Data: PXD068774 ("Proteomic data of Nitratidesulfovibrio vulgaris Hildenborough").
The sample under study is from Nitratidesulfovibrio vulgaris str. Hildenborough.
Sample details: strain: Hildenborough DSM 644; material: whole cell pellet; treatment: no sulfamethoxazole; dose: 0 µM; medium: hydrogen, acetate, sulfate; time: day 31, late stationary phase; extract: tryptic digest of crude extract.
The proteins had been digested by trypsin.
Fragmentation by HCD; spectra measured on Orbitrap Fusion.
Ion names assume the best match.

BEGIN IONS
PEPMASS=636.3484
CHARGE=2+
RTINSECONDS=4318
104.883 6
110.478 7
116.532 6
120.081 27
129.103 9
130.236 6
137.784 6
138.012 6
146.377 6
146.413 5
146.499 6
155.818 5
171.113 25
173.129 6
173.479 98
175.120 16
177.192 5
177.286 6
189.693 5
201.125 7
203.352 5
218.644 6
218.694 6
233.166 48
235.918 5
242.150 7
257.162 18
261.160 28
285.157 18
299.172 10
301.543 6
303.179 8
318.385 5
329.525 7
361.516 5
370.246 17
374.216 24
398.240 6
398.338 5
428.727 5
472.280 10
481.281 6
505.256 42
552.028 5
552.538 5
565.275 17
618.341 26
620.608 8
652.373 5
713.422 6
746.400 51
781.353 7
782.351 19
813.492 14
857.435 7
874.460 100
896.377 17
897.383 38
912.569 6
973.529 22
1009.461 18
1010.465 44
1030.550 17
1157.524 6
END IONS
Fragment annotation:
175.12 → y1
303.18 → y3
374.22 → y4
505.26 → y5
618.34 → y6
746.40 → y7
874.46 → y8
973.53 → y9
1030.55 → y10
171.11 → b2
242.15 → b3
299.17 → b4
398.24 → b5
857.44 → y8-17
370.25 → a5
285.16 → GVQ internal
Peptide matches:
1) LGAGVQQLMAGAR (99%)
Formula: C53H94N18O16S
Precursor mass error: +0.5 ppm
Intensity explained: 40%
Cleavages seen: 10 of 12
From protein: Glutamate synthase domain-containing protein (DVU_0671, Q72EA7)
Position in protein: 491-503
Order not fixed by the main ion series: L1-G2, G11-A12
Apparently also in the isolation window: LFLDTDFEGGR, charge 2, m/z 635.31; its peaks: b2 261.16, y5 565.28, y7 781.35, y8 896.38, y9 1009.46